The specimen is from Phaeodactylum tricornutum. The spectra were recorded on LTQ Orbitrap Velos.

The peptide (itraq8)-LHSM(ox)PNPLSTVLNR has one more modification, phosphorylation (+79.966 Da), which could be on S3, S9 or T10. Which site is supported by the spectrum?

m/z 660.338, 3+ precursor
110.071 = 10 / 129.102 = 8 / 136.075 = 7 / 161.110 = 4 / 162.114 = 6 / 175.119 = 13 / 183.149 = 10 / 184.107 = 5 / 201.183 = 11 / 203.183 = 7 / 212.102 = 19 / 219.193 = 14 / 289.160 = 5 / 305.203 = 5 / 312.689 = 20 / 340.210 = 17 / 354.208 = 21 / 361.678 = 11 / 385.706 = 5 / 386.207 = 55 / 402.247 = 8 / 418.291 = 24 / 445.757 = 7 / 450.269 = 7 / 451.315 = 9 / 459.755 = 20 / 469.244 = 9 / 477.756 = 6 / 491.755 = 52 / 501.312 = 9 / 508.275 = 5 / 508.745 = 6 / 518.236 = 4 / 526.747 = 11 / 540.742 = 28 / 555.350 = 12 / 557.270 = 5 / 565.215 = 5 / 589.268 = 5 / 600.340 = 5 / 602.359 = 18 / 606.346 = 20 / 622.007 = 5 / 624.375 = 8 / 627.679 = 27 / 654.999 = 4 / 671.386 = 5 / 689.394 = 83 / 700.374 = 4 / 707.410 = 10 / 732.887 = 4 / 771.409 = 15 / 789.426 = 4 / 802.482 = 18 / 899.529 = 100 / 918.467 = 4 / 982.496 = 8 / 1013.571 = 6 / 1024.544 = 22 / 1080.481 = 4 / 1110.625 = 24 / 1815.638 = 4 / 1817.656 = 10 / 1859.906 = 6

Result: site S3, (itraq8)-LHS(ph)M(ox)PNPLSTVLNR. The evidence from b6^2 at 540.742, y6 at 689.394 and y8 at 899.529 fits S3 and not S9. Take b6^2 at 540.742, y6 at 689.394 and y8 at 899.529: this evidence fits S3 and not T10.

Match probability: 99%
Matched peaks:
- immonium H, 110.071
- y1, 175.119
- internal-PN-CO, 184.107
- internal-PN, 212.102
- y2, 289.160
- b3-H3PO4^2, 312.689
- b3^2, 361.678
- b4-H3PO4^2, 386.207
- y3, 402.247
- b1, 418.291
- y8^2, 450.269
- b6-H3PO4^2, 491.755
- y4, 501.312
- b6^2, 540.742
- b2, 555.350
- b7^2, 589.268
- y5, 602.359
- b3-H3PO4, 624.375
- precursor-H3PO4^3, 627.679
- y6-H2O, 671.386
- y6, 689.394
- b4-H3PO4, 771.409
- y7, 802.482
- y8, 899.529
- b6-H3PO4, 982.496
- y9, 1013.571
- b6, 1080.481
- y10, 1110.625